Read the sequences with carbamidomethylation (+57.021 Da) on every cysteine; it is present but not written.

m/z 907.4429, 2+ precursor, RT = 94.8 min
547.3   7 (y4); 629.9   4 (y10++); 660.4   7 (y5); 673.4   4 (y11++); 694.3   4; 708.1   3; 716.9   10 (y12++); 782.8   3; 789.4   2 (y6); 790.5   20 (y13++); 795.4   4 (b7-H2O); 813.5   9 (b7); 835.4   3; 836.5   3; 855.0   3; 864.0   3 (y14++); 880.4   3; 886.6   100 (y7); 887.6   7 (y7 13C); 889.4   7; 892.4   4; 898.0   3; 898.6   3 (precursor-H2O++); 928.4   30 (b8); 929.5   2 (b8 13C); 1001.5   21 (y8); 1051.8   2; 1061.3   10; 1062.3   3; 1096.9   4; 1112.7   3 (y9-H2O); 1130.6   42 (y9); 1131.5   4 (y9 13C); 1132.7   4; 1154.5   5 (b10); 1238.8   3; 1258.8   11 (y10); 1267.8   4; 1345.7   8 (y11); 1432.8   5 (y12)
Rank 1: SFFSSKEDPELCVLR - very high
Modified residues: only the fixed ones
Molecular formula: C80H124N20O26S
Mass error: -0.2 ppm
Share of listed intensity explained: 82%
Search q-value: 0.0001
Stretches of unproven order: C12-R15

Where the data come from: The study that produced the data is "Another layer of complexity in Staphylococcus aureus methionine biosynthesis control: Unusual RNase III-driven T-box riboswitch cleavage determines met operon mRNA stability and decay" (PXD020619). Source species: Staphylococcus aureus subsp. aureus str. Newman. Proteins were proteolysed with trypsin. Fragmentation was carried out by CID. Fragment tolerance: 0.5 m/z.